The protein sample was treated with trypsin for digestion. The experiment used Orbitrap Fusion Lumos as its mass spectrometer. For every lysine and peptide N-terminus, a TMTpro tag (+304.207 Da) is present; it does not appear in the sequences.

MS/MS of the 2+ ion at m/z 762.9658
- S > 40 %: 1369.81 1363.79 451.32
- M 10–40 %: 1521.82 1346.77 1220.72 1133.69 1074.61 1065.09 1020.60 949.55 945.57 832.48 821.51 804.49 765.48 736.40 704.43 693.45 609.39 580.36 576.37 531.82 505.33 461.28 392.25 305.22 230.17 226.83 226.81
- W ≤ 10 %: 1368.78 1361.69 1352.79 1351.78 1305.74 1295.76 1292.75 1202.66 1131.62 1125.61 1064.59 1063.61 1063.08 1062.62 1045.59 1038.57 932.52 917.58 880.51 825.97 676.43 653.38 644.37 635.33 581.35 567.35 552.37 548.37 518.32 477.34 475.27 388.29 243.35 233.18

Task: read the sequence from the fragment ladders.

Precursor neutral mass is 1523.917 Da (m/z 762.9658, charge state 2+).

y series read C-terminus first; origin at water plus a proton (19.018):
y1 451.32: +432.30 = K(+304.21)
y2 580.36: +129.04 = E
y3 693.45: +113.09 = L/I
y4 821.51: +128.06 = Q
y5 949.55: +128.04 = Q
y6 1020.60: +71.05 = A
y7 1133.69: +113.09 = L/I
The gap from the last y ion to the whole peptide (MH+) is 391.23, which corresponds to S with the terminal +304.21

b series, reading in from the N-terminus, initial value a proton (1.007):
b1 392.25: +391.24 = S with the terminal +304.21
b2 505.33: +113.08 = L/I
b3 576.37: +71.04 = A
b4 704.43: +128.06 = Q
b5 832.48: +128.05 = Q
b6 945.57: +113.09 = L/I
b7 1074.61: +129.04 = E
Beyond the last b ion, up to the whole peptide (MH+, less water): 432.30 = K(+304.21)

It matches SIAQQLEK, which is 1523.917 Da by calculation. Caveat: nothing in these steps tells L from I.

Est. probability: 0.99
Peaks accounted for: 451.32 (y1) | 580.36 (y2) | 693.45 (y3) | 821.51 (y4) | 949.55 (y5) | 1020.60 (y6) | 1133.69 (y7) | 567.35 (y7²⁺) | 392.25 (b1) | 505.33 (b2) | 576.37 (b3) | 704.43 (b4) | 832.48 (b5) | 945.57 (b6) | 1074.61 (b7) | 804.49 (y4-NH3) | 477.34 (a2) | 548.37 (a3) | 676.43 (a4) | 917.58 (a6) | 305.22 (cleaved tag)